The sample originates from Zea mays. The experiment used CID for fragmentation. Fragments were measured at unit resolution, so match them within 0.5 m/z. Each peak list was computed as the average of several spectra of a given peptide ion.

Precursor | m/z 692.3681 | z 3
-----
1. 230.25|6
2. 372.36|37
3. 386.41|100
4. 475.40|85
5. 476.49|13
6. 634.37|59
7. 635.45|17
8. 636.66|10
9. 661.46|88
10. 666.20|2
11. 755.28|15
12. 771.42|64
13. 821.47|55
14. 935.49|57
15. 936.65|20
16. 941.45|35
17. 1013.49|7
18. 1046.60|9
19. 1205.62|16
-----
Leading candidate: (+229.16)-QEFHVAAQNC(+57.02)WVK(+229.16)
Conf.: almost certain, 99%
PTMs: a TMT 6/10/11-plex tag on the N-terminus, carbamidomethylation on C10 and a TMT 6/10/11-plex tag on K13 | Protein: Triosephosphate isomerase, cytosolic (P12863) | Location: 58-70
Fragment assignments:
475.40	y2
661.46	y3
821.47	y4
935.49	y5
1205.62	y8
634.37	b3
771.42	b4
386.41	b4++
941.45	b6
1046.60	y6-NH3
476.49	y2 isotope
635.45	b3 isotope
936.65	y5 isotope